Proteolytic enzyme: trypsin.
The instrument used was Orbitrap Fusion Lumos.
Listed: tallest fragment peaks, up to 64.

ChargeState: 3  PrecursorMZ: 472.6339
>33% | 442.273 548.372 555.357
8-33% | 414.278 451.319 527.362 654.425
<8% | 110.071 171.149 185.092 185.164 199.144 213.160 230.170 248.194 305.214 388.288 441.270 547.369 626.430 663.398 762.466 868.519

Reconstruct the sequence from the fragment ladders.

Given a precursor m/z of 472.6339 and a charge of 3+, the neutral mass equals 1414.880 Da.

y series from the C-terminal end, starting value H2O + H+ (19.018):
y1 451.319: +432.301 = K(+304.21)
y2 548.372: +97.053 = P
y3 663.398: +115.026 = D
y4 762.466: +99.068 = V
Between the last y ion and the whole peptide (MH+): 653.42 = a stretch that the mass alone does not identify

Start at 1.007 (a proton) and follow the b series from the N-terminus:
b1 442.273: +441.266 = H with the terminal +304.21
b2 555.357: +113.084 = L/I
b3 654.425: +99.068 = V
b5 868.519: +214.094 = a gap consistent with D + V
MH+ minus water minus the last b ion: 529.36 = a gap consistent with K(+304.21) + P

The matching sequence is [+304.2071]-HIVVDPK[+304.2071], which has a calculated mass of 1414.879 Da. Telling L from I takes more than these masses.

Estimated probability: 99%
Marked peaks:
451.319  y1
548.372  y2
663.398  y3
762.466  y4
442.273  b1
555.357  b2
654.425  b3
868.519  b5
414.278  a1
527.362  a2
626.430  a3
171.149  internal VV-CO
185.164  internal IV-CO
199.144  internal VV
213.160  internal IV
110.071  H immonium
305.214  intact tag